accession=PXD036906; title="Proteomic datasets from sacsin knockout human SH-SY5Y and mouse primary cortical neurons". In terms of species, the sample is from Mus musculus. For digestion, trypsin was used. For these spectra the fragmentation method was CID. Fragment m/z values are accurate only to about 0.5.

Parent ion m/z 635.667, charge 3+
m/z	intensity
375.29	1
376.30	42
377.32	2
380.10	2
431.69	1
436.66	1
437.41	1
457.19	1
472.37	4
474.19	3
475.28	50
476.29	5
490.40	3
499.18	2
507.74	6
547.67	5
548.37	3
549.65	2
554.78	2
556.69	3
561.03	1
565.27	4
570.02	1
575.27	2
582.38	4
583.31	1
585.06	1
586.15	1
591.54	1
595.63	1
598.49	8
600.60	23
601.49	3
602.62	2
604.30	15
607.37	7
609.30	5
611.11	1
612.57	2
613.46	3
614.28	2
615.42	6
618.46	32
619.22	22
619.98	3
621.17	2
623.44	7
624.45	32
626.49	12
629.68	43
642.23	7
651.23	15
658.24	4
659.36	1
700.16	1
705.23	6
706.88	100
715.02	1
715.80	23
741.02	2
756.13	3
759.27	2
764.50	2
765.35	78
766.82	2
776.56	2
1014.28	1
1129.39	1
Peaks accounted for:
* 376.30 = y1
* 377.32 = y1 isotope
* 472.37 = b7^2
* 475.28 = y2
* 476.29 = y2 isotope
* 507.74 = b8^2
* 565.27 = b9^2
* 575.27 = b3
* 600.60 = b10^2
* 604.30 = y3
* 629.68 = prec-18^3
* 642.23 = b11-18^2
* 651.23 = b11^2
* 705.23 = y4
* 706.88 = b12-18^2
* 715.80 = b12^2
* 765.35 = b13^2
Suggested sequence: [+229.1629]-ESEPQ[+0.9840]AAADATEVK[+229.1629] (90%)
Modified residues: a TMT 6/10/11-plex tag on the N-terminus, deamidation on Q5 and a TMT 6/10/11-plex tag on K14
Monoisotopic mass: 1903.9780 Da
Protein match: Brain acid soluble protein 1 (Basp1, Q91XV3)
Precursor neutral mass: 1903.979 Da
Residues the ladder does not order: E1-E3, P4-A7